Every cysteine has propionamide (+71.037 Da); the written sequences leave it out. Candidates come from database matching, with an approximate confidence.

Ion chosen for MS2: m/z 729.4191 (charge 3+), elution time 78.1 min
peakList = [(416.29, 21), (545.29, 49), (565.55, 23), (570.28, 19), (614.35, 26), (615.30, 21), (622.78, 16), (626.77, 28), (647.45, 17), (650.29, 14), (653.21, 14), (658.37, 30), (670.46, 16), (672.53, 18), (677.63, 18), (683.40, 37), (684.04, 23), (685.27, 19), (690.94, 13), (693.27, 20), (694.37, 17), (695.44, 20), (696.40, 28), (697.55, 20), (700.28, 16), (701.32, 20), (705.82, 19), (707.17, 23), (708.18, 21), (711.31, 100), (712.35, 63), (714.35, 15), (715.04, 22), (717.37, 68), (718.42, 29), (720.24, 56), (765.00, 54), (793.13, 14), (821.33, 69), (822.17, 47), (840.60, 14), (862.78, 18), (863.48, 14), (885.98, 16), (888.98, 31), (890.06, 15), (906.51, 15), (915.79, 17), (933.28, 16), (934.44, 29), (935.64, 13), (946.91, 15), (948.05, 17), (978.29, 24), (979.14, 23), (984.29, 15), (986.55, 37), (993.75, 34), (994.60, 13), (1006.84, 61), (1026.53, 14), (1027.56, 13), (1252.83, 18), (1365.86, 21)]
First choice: ISGVSPADISVLLIYLEQIR
Probability correct: 90%
Calculated mass: 2185.2358 Da
Precursor mass error: -0.2 ppm
Source protein: tRNA uridine 5-carboxymethylaminomethyl modification enzyme MnmG (mnmG, Q181S8)
Organism: Clostridioides difficile
Measured neutral mass: 2185.235 Da
Fragment matches:
416.29	y3
545.29	y4
658.37	y5
821.33	y6
934.44	y7
915.79	y16++
993.75	y18++
840.60	b9
1026.53	b11
570.28	b12++
1252.83	b13
626.77	b13++
1365.86	b14
683.40	b14++
765.00	b15++
885.98	b17++
1006.84	b19++
822.17	y6 13C

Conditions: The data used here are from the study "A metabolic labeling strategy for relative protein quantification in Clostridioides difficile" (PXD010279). This sample is of Clostridioides difficile 630 origin. Sample details: strain: 630Δerm; material: cells; extract: cytosolic protein fraction; medium: brain heart infusion (BHI) complex medium; time: late exponential phase; internal standard: 15N-labelled cells grown on 15N-CDCM. The protease here was trypsin. Fragmentation: CID; instrument: LTQ Orbitrap Velos. Fragment m/z values are accurate only to about 0.5.